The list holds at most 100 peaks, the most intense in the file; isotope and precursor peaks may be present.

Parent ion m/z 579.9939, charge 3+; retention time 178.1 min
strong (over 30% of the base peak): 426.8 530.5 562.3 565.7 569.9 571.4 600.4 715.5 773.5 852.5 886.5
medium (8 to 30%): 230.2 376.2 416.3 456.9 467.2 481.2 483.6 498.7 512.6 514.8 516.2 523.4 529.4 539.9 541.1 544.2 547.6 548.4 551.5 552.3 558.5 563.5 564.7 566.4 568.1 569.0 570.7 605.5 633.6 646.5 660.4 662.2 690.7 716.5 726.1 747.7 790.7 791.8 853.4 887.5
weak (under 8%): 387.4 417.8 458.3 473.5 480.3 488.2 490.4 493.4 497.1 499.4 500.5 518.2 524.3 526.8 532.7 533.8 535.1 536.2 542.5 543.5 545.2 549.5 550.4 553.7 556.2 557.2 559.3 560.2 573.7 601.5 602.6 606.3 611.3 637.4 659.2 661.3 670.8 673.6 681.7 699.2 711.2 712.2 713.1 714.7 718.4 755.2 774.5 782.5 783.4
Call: [+229.1629]-EATELLHDALQIR (very high, 99%)
Intensity explained: 42%
Source protein: Kinesin light chain 3 (Klc3, Q91W40)
Residues: 267-279
Neutral mass: 1736.960 Da
Stretches of unproven order: A2-E4
Fragment annotation:
mz,ion
416.3,y3
529.4,y4
600.4,y5
715.5,y6
852.5,y7
426.8,y7^2
483.6,y8^2
539.9,y9^2
690.7,y12^2
660.4,b4
773.5,b5
886.5,b6
512.6,b7^2
569.9,b8^2
605.5,b9^2
662.2,b10^2
726.1,b11^2
782.5,b12^2
601.5,y5 isotope
661.3,b4 isotope
716.5,y6 isotope
774.5,b5 isotope
853.4,y7 isotope
887.5,b6 isotope

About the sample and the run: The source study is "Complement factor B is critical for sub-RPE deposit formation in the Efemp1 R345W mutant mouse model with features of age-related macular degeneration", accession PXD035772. The sample was prepared from Mus musculus. Cleavage enzyme: trypsin. Instrument and fragmentation method: Orbitrap Fusion Lumos, CID. Fragment tolerance: 0.5 m/z.